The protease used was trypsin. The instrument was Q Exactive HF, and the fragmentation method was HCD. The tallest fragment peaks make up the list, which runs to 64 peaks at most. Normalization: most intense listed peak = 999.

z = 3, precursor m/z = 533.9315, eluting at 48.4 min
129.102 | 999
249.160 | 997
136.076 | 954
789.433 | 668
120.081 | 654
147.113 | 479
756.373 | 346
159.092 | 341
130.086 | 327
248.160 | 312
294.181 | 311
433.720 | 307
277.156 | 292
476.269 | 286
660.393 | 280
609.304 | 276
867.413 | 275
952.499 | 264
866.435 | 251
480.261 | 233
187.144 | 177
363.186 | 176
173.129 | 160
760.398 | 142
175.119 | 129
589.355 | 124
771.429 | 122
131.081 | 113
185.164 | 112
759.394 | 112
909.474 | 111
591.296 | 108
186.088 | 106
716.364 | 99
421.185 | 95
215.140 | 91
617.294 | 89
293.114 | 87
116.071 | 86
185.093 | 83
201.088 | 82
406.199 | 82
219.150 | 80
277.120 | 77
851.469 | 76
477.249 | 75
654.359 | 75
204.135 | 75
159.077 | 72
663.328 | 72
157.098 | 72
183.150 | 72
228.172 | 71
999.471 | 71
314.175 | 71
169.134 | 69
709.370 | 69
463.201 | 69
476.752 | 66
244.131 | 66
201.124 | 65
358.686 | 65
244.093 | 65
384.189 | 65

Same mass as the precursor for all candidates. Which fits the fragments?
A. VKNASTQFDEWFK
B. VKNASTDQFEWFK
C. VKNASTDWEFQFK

Option B.

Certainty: very strong, 99%
Peaks accounted for:
147.11,y1
294.18,y2
480.26,y3
609.30,y4
756.37,y5
999.47,y7
228.17,b2
716.36,b7
358.69,b7 2+
129.10,y1-H2O
130.09,y1-NH3
277.16,y2-NH3
591.30,y4-H2O
866.44,y6-H2O
867.41,y6-NH3
433.72,y6-H2O 2+
463.20,internal FEW
120.08,imm F
159.09,imm W